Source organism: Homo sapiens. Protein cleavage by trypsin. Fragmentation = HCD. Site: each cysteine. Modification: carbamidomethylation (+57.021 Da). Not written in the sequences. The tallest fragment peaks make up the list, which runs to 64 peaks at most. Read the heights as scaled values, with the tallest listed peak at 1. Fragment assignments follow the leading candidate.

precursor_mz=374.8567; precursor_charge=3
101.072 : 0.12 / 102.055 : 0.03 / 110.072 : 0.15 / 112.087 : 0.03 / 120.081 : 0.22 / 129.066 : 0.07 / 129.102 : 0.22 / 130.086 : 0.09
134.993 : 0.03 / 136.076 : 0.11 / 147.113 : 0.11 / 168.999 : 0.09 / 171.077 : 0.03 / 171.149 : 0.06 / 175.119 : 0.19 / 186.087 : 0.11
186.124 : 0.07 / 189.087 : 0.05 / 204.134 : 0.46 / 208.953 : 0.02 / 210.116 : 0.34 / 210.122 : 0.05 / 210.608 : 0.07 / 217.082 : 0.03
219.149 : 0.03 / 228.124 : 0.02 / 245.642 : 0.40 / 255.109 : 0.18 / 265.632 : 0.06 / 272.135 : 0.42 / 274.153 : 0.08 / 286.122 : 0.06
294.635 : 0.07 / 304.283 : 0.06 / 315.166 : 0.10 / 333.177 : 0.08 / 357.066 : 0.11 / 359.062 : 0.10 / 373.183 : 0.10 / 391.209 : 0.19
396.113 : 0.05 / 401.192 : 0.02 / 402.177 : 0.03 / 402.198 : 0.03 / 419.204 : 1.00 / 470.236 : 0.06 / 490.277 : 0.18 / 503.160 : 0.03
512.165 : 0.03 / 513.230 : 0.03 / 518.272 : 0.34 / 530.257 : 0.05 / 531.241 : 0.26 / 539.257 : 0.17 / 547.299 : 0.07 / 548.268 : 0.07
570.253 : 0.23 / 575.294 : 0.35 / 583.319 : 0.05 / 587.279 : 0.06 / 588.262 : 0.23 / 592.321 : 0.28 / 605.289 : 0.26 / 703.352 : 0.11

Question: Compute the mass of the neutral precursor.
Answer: Mass (neutral) 1121.548 Da, computed as (m/z − 1.00728) × 3.

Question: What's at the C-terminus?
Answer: Lysine, K.

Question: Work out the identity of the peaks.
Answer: y(1) +K 147.113; y(2) +G 204.134; y(3) +E 333.177; y(4)^2 +S 210.608; y(5) +Q 548.268; y(6) +G 605.289; b(2) +DR 272.135; b(3) +F 419.204; b(4) +V 518.272; b(5) +G 575.294; b(6) +Q 703.352; y(1)-H2O 129.102; y(1)-NH3 130.086; y(2)-H2O 186.124; y(3)-H2O 315.166; y(4)-H2O 402.198; y(5)-H2O 530.257; y(5)-NH3 531.241; y(5)-H2O^2 265.632; y(6)-H2O 587.279; y(6)-NH3 588.262; y(6)-NH3^2 294.635; b(2)-NH3 255.109; b(3)-H2O 401.192; b(3)-NH3 402.177; a(3) 391.209; a(4) 490.277; a(5) 547.299; int(GQ) 186.087; int(SE-CO) 189.087; int(SE) 217.082; imm. Q 101.072; imm. E 102.055; imm. R-NH3 112.087; imm. F 120.081

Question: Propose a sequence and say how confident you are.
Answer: DRFVGQSEGK
Probability: 0.99

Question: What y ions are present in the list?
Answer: y1, y2, y3, y4, y5 and y6.